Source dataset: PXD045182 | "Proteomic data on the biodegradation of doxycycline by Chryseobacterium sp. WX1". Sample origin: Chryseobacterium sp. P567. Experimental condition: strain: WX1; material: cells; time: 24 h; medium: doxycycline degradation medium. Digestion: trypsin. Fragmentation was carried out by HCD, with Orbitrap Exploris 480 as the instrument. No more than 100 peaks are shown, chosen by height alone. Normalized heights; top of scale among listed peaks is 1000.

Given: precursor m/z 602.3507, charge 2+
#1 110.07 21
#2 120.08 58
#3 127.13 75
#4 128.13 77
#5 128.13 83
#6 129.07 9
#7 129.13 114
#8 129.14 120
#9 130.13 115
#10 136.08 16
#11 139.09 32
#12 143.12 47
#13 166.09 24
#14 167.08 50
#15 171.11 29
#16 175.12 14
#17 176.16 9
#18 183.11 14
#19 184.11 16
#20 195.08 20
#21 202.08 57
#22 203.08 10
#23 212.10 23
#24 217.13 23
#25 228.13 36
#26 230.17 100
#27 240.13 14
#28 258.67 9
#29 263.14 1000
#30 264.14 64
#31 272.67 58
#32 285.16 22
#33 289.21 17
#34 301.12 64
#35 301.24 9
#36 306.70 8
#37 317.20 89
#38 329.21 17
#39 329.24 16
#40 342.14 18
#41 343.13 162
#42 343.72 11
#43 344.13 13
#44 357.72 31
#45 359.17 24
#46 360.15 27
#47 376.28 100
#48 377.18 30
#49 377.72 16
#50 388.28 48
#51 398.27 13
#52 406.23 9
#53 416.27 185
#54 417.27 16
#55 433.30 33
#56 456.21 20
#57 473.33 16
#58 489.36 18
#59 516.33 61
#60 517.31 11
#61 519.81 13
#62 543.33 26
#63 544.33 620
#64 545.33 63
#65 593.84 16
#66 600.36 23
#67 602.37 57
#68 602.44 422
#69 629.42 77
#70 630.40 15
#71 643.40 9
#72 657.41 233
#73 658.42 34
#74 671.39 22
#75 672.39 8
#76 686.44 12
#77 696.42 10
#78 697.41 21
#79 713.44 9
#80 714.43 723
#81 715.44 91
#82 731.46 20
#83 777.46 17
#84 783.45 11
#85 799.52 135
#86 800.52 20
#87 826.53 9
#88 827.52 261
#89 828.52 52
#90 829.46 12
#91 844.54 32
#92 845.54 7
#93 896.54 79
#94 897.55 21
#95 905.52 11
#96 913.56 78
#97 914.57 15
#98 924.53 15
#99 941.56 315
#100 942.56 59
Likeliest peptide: [+229.1629]-SVQIGLNPF (almost certain)
Theoretical neutral mass: 1202.6862 Da | Matched intensity: 75% | Measured neutral mass: 1202.687 Da
Ion assignments: y1 (166.09); y2 (263.14); y3 (377.18); b1 (317.20); b2 (416.27); b3 (544.33); b4 (657.41); b5 (714.43); b6 (827.52); b7 (941.56); y3-H2O (359.17); y3-NH3 (360.15); b5-H2O (696.42); b5-NH3 (697.41); b7-NH3 (924.53); a1 (289.21); a2 (388.28); a3 (516.33); a4 (629.42); a5 (686.44); a6 (799.52); a7 (913.56); precursor-NH3(2+) (593.84); internal-IG-CO (143.12); internal-IG (171.11); internal-NP-CO (184.11); internal-NP (212.10); internal-VQ (228.13); internal-GLN (285.16); imm(F) (120.08); intact tag (230.17); tag reporter (127.13); tag reporter (128.13); tag reporter (128.13); tag reporter (129.13); tag reporter (129.14); tag reporter (130.13); y2 M+1 (264.14); b2 M+1 (417.27); b3 M+1 (545.33); b4 M+1 (658.42); b5 M+1 (715.44); a6 M+1 (800.52); b6 M+1 (828.52); a7 M+1 (914.57); b7 M+1 (942.56)